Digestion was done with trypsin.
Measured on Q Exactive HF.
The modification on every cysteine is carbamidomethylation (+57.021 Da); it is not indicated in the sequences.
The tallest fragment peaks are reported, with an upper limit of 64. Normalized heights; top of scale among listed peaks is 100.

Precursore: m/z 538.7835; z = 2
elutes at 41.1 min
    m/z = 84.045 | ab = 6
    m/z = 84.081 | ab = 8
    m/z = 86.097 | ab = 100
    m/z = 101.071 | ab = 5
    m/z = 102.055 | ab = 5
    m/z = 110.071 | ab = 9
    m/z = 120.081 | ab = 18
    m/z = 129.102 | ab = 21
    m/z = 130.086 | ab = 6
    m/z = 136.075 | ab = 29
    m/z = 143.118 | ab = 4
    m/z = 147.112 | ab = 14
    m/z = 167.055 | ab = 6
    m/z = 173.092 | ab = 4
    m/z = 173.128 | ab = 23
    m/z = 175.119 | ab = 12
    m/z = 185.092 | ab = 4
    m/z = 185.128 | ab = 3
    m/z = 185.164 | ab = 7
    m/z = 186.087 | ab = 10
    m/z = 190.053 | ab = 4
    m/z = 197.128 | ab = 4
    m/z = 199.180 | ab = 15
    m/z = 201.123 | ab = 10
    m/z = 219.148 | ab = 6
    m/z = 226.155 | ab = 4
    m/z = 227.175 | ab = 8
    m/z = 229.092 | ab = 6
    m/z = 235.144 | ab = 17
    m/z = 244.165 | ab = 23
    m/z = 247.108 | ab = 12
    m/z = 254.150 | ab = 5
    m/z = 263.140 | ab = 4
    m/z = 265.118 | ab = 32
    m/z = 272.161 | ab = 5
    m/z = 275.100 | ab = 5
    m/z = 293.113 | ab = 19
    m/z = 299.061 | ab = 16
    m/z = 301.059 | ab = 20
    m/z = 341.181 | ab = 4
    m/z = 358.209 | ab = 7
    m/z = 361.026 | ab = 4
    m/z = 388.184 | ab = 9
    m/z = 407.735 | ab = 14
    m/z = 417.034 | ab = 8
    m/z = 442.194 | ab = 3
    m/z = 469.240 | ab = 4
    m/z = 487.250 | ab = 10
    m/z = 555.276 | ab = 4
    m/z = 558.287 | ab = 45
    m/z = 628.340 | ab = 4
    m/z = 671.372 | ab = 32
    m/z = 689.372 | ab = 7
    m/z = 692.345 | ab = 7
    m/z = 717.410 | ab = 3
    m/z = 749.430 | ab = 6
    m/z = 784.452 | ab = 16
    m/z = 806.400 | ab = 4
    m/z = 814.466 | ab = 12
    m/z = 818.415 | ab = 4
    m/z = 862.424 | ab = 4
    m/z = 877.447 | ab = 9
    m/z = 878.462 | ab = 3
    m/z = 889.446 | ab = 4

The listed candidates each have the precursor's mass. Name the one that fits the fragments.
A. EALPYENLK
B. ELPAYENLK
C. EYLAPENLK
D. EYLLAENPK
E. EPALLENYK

Best fit: D

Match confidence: firm
Interpreted peaks: imm. L/I 86.10 | y5 558.29 | y6 671.37 | a2 265.12 | imm. Y 136.08 | y2 244.17 | y1-H2O 129.10 | b2 293.11 | y7 784.45 | LL-CO internal 199.18 | y1 147.11 | y4 487.25 | b3-H2O 388.18 | LL internal 227.18 | imm. K-NH3 84.08 | y3 358.21 | y1-NH3 130.09 | imm. E-H2O 84.05 | a1 102.06 | b2-H2O 275.10 | y3-NH3 341.18 | y2-H2O 226.16 | y4-H2O 469.24 | LA internal 185.13